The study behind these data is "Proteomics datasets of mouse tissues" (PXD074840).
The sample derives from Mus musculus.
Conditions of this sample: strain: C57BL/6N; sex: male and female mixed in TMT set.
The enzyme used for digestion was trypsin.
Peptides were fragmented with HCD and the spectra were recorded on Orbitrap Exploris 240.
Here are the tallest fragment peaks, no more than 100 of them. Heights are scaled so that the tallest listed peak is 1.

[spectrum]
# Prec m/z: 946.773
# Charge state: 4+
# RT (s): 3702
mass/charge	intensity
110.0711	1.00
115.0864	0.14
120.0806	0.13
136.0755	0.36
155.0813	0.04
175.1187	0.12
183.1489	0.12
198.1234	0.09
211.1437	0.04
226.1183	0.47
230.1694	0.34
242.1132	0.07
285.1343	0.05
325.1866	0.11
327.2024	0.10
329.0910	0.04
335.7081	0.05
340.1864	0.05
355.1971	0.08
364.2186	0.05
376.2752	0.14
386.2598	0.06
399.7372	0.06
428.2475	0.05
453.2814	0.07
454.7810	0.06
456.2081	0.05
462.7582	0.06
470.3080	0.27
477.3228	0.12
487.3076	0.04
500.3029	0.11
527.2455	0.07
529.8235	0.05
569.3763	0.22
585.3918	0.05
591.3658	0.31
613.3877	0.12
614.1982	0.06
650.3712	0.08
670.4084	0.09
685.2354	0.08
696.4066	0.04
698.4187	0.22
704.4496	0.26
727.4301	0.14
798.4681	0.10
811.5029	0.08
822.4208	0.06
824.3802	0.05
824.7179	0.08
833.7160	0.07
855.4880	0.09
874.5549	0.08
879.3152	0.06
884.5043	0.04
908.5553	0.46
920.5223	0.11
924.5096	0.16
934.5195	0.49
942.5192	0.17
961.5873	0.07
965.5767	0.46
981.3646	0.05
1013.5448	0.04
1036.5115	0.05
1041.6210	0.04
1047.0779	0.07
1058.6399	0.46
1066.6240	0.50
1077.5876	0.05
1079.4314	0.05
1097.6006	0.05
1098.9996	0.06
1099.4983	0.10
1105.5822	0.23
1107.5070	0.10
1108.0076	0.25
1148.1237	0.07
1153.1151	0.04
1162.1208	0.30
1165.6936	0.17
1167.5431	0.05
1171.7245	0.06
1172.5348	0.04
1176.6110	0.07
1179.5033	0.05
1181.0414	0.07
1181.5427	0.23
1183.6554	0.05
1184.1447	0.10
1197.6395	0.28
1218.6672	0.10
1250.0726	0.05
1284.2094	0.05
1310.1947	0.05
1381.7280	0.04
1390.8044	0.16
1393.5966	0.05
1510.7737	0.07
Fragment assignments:
* 136.08 = immonium Y
* 155.08 = internal GP
* 175.12 = y1
* 183.15 = internal PI-CO
* 198.12 = internal PQ-CO
* 211.14 = internal PI
* 226.12 = internal PQ
* 230.17 = whole tag
* 325.19 = internal PQV
* 327.20 = internal VNI
* 340.19 = internal PIE
* 355.20 = internal VTGP
* 386.26 = b2
* 453.28 = y4-NH3
* 454.78 = y8++
* 456.21 = internal PQTE
* 470.31 = y4
* 487.31 = internal EK[TMT6plex]
* 500.30 = b3
* 527.25 = internal PQTEA
* 569.38 = y5
* 585.39 = a4
* 613.39 = b4
* 650.37 = internal YEK[TMT6plex]
* 670.41 = b5
* 698.42 = y6
* 727.43 = b6
* 798.47 = b7
* 811.50 = y7
* 855.49 = b8
* 908.56 = y8
* 924.51 = b9-H2O
* 934.52 = b14++
* 942.52 = b9
* 965.58 = y9
* 1047.08 = b16++
* 1066.62 = y10
* 1077.59 = a10
* 1097.60 = b17++
* 1105.58 = b10
* 1153.12 = b18-H2O++
* 1162.12 = b18++
* 1165.69 = y11
* 1197.64 = b19++
* 1218.67 = b11
* 1310.19 = b21++
* 1381.73 = b12
* 1390.80 = y13
* 1510.77 = b13
Match: [TMT6plex]-GVNIGGAGSYIYEK[TMT6plex]PQTEAPQVTGPIEVPVVR, confident
Modified residues: a TMT 6/10/11-plex tag on the N-terminus and a TMT 6/10/11-plex tag on K14
Elemental formula: C165[13C]8H277N41[15N]2O51
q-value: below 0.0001
Protein: Cysteine-rich protein 2 (Crip2, Q9DCT8)
Species: Mus musculus
Order taken from the database: G1-V2, P15-Q16, P20-Q21, P29-V31